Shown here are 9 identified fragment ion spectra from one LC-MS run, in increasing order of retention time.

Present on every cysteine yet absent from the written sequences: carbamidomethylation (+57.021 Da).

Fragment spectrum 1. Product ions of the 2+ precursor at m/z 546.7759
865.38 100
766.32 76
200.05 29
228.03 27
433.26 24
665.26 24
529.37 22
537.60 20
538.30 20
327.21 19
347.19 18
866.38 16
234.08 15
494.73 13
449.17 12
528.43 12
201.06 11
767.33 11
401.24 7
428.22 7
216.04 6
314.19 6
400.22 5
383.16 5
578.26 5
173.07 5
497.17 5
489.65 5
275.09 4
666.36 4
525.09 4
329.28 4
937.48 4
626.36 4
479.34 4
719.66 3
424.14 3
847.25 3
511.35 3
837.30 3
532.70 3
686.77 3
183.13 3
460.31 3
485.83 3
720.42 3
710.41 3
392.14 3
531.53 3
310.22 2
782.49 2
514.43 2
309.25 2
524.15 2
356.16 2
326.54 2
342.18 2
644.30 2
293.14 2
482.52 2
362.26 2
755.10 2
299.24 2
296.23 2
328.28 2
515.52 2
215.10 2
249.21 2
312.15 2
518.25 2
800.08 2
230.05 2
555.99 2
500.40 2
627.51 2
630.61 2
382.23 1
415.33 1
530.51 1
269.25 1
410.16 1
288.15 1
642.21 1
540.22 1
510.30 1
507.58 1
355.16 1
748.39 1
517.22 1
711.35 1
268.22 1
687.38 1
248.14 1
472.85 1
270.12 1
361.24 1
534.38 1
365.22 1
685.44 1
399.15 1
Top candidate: NIVTSEGVHH
Reliability: confident, 99%
Chemical formula: C46H73N15O16
Ions assigned: 865.38 = y8, 766.32 = y7, 200.05 = a2, 228.03 = b2, 433.26 = y8²⁺, 665.26 = y6, 537.60 = precursor-H2O²⁺, 327.21 = b3, 866.38 = y8 13C, 449.17 = y4, 767.33 = y7 13C, 428.22 = b4, 400.22 = a4, 578.26 = y5, 497.17 = b5-H2O, 275.09 = y2-H2O, 666.36 = y6 13C, 937.48 = b9, 626.36 = b6-H2O, 392.14 = y3, 310.22 = b3-NH3, 309.25 = b3-H2O, 644.30 = b6, 627.51 = b6-H2O 13C

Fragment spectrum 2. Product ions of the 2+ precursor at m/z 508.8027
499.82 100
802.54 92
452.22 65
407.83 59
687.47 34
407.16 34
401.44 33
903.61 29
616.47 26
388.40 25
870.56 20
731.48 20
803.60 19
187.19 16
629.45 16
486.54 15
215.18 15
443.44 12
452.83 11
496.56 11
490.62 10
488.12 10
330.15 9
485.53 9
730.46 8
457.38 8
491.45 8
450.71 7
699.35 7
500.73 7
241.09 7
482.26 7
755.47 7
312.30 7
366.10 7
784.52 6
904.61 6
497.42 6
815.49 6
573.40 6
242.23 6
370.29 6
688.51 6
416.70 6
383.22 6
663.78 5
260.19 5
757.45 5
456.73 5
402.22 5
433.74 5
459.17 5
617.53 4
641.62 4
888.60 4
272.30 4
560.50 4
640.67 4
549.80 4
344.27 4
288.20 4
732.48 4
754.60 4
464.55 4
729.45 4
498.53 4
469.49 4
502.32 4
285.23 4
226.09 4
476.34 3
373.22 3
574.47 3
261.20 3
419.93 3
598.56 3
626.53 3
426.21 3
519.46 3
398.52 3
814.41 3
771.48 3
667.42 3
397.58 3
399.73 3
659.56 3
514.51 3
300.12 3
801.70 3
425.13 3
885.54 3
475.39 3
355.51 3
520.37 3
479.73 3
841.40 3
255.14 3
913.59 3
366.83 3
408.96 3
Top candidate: ITDAIDKLK
Reliability: confident, 99%
Chemical formula: C45H81N11O15
Ions assigned: 499.82 = precursor-H2O²⁺, 802.54 = y7, 452.22 = y8²⁺, 687.47 = y6, 903.61 = y8, 616.47 = y5, 388.40 = y3, 870.56 = b8, 803.60 = y7 13C, 187.19 = a2, 629.45 = b6, 215.18 = b2, 443.44 = y8-H2O²⁺, 330.15 = b3, 312.30 = b3-H2O, 784.52 = y7-H2O, 904.61 = y8 13C, 688.51 = y6 13C, 383.22 = b4-H2O, 260.19 = y2, 757.45 = b7, 617.53 = y5 13C, 885.54 = y8-H2O

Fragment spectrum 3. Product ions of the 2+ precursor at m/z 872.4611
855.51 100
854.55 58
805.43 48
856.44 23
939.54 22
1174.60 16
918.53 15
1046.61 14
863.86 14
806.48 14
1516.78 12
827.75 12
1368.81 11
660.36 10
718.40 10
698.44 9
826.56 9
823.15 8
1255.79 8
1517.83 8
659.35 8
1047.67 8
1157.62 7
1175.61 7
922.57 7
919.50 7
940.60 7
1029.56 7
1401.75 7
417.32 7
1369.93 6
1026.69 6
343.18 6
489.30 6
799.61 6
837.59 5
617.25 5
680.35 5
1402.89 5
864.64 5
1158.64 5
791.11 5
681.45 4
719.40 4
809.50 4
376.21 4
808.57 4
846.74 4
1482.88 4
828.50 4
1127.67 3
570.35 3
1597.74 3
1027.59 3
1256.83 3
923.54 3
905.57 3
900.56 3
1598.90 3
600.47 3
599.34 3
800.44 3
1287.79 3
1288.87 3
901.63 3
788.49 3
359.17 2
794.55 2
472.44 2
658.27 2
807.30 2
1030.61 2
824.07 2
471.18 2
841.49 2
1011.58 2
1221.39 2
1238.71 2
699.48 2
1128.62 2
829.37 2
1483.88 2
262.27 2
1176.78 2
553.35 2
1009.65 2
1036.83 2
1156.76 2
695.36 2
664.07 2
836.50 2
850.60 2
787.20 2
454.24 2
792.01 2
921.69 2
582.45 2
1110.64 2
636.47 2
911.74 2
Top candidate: VKDNLQQISTQINDK
Reliability: fairly confident, 90%
Chemical formula: C73H126N22O27
Ions assigned: 805.43 = y7, 939.54 = b8, 1174.60 = y10, 918.53 = y8, 1046.61 = y9, 806.48 = y7 13C, 1516.78 = y13, 1368.81 = b12, 718.40 = y6, 698.44 = b6, 826.56 = b7, 823.15 = y14²⁺, 1255.79 = b11, 1517.83 = y13 13C, 1047.67 = y9 13C, 1157.62 = y10-NH3, 1175.61 = y10 13C, 922.57 = b8-NH3, 919.50 = y8 13C, 940.60 = b8 13C, 1029.56 = y9-NH3, 1401.75 = y12, 1369.93 = b12 13C, 1026.69 = b9, 343.18 = b3, 489.30 = y4, 617.25 = y5, 680.35 = b6-H2O, 1402.89 = y12 13C, 1158.64 = y10-NH3 13C, 719.40 = y6 13C, 809.50 = b7-NH3, 376.21 = y3, 808.57 = b7-H2O, 1482.88 = b13, 1127.67 = b10, 570.35 = b5, 1597.74 = b14, 1027.59 = b9 13C, 1256.83 = b11 13C, 923.54 = b8-NH3 13C, 900.56 = y8-H2O, 1598.90 = b14 13C, 599.34 = y5-H2O, 1287.79 = y11, 1288.87 = y11 13C, 788.49 = y7-NH3, 359.17 = y3-NH3, 1030.61 = y9-NH3 13C, 1238.71 = b11-NH3, 699.48 = b6 13C, 1128.62 = b10 13C, 1483.88 = b13 13C, 262.27 = y2, 553.35 = b5-NH3, 1110.64 = b10-NH3

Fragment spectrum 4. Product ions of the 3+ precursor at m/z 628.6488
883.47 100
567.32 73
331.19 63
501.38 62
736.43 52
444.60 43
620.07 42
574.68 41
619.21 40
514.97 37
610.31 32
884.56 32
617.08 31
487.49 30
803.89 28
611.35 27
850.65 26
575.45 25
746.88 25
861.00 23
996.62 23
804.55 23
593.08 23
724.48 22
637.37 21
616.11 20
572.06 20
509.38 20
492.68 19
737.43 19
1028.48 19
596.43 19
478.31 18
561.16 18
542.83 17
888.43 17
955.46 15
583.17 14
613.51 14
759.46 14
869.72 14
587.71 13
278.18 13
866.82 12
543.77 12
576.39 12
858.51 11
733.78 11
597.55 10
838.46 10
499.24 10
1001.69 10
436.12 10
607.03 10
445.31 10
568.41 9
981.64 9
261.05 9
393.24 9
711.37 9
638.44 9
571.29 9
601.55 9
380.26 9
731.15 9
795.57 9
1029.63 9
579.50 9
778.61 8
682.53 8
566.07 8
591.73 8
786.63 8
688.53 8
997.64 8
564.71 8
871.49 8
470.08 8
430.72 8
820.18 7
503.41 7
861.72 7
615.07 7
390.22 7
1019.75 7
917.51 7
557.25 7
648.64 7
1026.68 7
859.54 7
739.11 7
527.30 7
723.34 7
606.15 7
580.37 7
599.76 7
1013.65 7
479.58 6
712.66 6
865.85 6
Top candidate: YNDKTHEIFVQTNFK
Reliability: confident, 99%
Chemical formula: C86H126N22O26
Ions assigned: 883.47 = y7, 501.38 = b8²⁺, 736.43 = y6, 444.60 = b7²⁺, 574.68 = b9²⁺ or y14³⁺, 884.56 = y7 13C, 803.89 = y13²⁺, 996.62 = y8, 637.37 = y5, 509.38 = y4, 737.43 = y6 13C, 888.43 = b7, 759.46 = b6, 869.72 = b14²⁺, 278.18 = b2, 393.24 = b3, 638.44 = y5 13C, 380.26 = b6²⁺, 682.53 = y11²⁺, 688.53 = b11²⁺, 997.64 = y8 13C, 390.22 = y3-H2O, 739.11 = b12²⁺

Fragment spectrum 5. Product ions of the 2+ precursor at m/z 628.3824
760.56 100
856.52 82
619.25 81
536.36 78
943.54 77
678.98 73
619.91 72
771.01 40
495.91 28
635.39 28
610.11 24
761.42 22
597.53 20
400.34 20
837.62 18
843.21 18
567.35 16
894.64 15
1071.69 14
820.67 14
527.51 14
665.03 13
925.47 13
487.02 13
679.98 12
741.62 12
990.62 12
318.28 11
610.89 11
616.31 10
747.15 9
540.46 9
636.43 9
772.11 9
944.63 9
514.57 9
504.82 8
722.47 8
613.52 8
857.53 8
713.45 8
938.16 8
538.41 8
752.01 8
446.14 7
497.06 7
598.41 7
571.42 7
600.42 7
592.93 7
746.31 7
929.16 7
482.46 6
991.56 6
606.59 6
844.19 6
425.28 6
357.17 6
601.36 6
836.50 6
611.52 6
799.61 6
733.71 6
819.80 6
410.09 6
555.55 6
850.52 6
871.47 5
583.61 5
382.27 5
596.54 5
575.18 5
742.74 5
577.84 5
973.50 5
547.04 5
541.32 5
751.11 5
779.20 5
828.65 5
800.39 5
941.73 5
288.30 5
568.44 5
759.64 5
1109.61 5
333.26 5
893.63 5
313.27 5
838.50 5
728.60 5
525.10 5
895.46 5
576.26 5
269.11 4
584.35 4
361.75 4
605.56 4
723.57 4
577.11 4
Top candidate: AIKSPLAEISVK
Reliability: confident, 99%
Chemical formula: C57H102N14O17
Ions assigned: 856.52 = y8, 619.25 = precursor-H2O²⁺, 536.36 = y10²⁺, 943.54 = y9, 400.34 = b4, 1071.69 = y10, 527.51 = y10-H2O²⁺, 944.63 = y9 13C, 857.53 = y8 13C, 382.27 = b4-H2O, 1109.61 = b11, 333.26 = y3, 313.27 = b3

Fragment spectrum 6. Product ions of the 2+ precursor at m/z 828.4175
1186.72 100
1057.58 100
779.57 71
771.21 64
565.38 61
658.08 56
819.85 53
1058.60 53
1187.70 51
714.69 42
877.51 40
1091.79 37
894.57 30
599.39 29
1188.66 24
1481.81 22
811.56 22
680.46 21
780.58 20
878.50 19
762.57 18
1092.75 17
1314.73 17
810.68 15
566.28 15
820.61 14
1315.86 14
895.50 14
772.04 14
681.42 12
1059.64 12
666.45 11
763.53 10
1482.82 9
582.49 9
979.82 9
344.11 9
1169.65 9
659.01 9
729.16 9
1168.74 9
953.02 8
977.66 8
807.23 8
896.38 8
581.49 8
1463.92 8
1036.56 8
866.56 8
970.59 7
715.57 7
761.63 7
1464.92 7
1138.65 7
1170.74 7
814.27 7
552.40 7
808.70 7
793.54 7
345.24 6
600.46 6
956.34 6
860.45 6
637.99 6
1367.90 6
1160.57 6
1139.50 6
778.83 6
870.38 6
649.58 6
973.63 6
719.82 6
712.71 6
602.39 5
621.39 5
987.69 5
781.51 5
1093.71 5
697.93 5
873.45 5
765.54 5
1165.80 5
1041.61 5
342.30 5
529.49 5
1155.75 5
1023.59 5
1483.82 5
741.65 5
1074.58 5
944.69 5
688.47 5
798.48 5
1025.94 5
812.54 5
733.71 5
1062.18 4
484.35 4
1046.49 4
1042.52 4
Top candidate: DLLKEYDVDFKDR
Reliability: confident, 99%
Chemical formula: C74H114N18O25
Ions assigned: 1186.72 = y9, 1057.58 = y8, 779.57 = y6, 771.21 = y12²⁺, 565.38 = y4, 658.08 = y10²⁺, 819.85 = precursor-H2O²⁺, 1058.60 = y8 13C, 1187.70 = y9 13C, 714.69 = y11²⁺, 877.51 = b7, 1091.79 = b9, 894.57 = y7, 599.39 = b5, 1481.81 = b12, 680.46 = y5, 780.58 = y6 13C, 878.50 = b7 13C, 762.57 = b6, 1092.75 = b9 13C, 1314.73 = y10, 566.28 = y4 13C, 1315.86 = y10 13C, 895.50 = y7 13C, 681.42 = y5 13C, 763.53 = b6 13C, 1482.82 = b12 13C, 582.49 = b5-NH3, 1169.65 = y9-NH3, 581.49 = b5-H2O, 1170.74 = y9-NH3 13C, 600.46 = b5 13C, 860.45 = b7-NH3, 342.30 = b3, 529.49 = y8²⁺, 1074.58 = b9-NH3

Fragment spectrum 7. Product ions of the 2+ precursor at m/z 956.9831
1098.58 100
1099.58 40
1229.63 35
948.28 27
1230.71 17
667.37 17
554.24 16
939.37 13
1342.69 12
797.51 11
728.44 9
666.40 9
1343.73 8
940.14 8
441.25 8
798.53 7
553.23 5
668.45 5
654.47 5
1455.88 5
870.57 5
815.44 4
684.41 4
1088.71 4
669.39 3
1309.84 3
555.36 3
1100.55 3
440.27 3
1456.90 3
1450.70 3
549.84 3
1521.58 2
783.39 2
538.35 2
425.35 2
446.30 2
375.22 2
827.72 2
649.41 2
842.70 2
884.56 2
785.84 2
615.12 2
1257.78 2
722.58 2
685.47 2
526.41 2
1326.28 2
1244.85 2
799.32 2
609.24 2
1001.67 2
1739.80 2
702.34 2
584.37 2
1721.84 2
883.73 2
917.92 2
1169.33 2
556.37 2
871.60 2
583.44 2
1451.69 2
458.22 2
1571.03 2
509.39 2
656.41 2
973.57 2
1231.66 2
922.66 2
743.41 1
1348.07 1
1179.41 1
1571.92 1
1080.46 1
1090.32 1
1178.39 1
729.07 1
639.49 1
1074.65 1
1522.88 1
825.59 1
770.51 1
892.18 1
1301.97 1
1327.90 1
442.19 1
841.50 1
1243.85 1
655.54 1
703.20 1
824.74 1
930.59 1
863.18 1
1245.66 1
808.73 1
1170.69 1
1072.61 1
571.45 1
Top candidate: QTIDLLMPMSEAHASLR
Reliability: confident, 99%
Chemical formula: C81H137N23O26S2
Ions assigned: 1098.58 = y10, 1099.58 = y10 13C, 1229.63 = y11, 948.28 = precursor-H2O²⁺, 1230.71 = y11 13C, 667.37 = b6-NH3, 554.24 = b5-NH3, 1342.69 = y12, 797.51 = b7-H2O, 728.44 = y13²⁺, 666.40 = b6-H2O, 1343.73 = y12 13C, 441.25 = b4-NH3, 553.23 = b5-H2O, 668.45 = b6-NH3 13C, 654.47 = y6, 1455.88 = y13, 870.57 = y8, 815.44 = b7, 684.41 = b6, 555.36 = b5-NH3 13C, 440.27 = b4-H2O, 1456.90 = y13 13C, 1450.70 = b13-NH3, 549.84 = y10²⁺, 783.39 = y7, 446.30 = y4, 375.22 = y3, 842.70 = y15²⁺, 785.84 = y14²⁺, 685.47 = b6 13C, 871.60 = y8 13C, 1451.69 = b13-NH3 13C, 442.19 = b4-NH3 13C, 655.54 = y6 13C

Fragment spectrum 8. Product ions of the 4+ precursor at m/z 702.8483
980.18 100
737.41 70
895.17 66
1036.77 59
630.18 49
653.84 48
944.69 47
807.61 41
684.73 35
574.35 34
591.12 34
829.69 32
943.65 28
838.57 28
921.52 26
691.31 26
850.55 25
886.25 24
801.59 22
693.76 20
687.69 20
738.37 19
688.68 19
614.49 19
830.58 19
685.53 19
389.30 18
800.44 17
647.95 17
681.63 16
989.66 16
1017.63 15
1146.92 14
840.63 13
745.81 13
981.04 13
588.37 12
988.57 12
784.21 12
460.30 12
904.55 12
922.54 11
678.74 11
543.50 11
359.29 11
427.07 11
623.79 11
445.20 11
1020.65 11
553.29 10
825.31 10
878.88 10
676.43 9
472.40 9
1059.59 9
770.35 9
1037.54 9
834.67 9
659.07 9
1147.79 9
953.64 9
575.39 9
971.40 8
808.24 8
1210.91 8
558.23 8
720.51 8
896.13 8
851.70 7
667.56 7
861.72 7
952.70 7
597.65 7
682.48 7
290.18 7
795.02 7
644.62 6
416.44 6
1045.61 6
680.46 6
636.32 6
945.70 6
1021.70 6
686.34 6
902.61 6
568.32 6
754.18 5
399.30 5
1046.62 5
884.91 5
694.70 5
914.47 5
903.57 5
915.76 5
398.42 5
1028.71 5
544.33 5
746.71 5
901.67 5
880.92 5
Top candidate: DKEGHIYQDSSIGTGSIVAIYNAVDR
Reliability: confident, 99%
Chemical formula: C121H190N34O43
Ions assigned: 980.18 = b19²⁺, 737.41 = y6, 895.17 = b17²⁺, 1036.77 = b20²⁺, 630.18 = b18³⁺, 653.84 = b19³⁺, 944.69 = b18²⁺, 807.61 = b23³⁺, 574.35 = y5, 829.69 = b16-H2O²⁺, 838.57 = b16²⁺, 921.52 = y8, 850.55 = y7, 687.69 = b12²⁺, 738.37 = y6 13C, 389.30 = y3, 460.30 = y4, 904.55 = y8-NH3, 922.54 = y8 13C, 1020.65 = y9, 575.39 = y5 13C, 971.40 = b8, 851.70 = y7 13C, 290.18 = y2, 795.02 = b15²⁺, 680.46 = b6, 1021.70 = y9 13C

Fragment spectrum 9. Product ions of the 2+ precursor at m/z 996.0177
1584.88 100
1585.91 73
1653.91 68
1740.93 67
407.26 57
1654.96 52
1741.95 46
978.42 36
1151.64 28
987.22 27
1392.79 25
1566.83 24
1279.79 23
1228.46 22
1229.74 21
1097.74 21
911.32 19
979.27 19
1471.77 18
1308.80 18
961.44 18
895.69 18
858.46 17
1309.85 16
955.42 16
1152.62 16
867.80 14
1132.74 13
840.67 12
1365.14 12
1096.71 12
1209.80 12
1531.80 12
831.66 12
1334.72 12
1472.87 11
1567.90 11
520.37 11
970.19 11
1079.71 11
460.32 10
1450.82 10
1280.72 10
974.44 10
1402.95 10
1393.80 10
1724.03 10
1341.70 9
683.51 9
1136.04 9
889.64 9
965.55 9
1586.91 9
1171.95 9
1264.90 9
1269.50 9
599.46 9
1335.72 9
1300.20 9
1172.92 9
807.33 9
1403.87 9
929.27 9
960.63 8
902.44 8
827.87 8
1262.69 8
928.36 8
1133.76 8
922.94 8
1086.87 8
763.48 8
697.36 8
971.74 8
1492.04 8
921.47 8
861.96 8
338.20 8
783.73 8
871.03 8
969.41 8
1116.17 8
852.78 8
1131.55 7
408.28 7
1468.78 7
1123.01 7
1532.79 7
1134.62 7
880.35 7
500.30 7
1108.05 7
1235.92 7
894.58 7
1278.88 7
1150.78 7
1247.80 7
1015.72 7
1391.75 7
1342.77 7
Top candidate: HLSPNTLMSDIVYIPYK
Reliability: confident, 99%
Chemical formula: C92H143N21O26S
Ions assigned: 1584.88 = b14, 1585.91 = b14 13C, 1653.91 = y14, 1740.93 = y15, 407.26 = y3, 1654.96 = y14 13C, 1741.95 = y15 13C, 987.22 = precursor-H2O²⁺, 1566.83 = b14-H2O, 1097.74 = y9, 1471.77 = b13, 1308.80 = b12, 895.69 = y7, 1309.85 = b12 13C, 1472.87 = b13 13C, 1567.90 = b14-H2O 13C, 520.37 = y4, 1341.70 = y11, 683.51 = y5, 763.48 = b7, 861.96 = y15-H2O²⁺, 338.20 = b3, 871.03 = y15²⁺, 408.28 = y3 13C, 894.58 = b8, 1342.77 = y11 13C

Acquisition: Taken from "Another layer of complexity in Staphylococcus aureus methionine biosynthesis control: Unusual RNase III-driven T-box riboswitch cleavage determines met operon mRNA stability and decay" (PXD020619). The sample originates from Staphylococcus aureus subsp. aureus str. Newman. Digestion enzyme: trypsin. Note that fragmentation was by CID. Fragment m/z values are accurate only to about 0.5.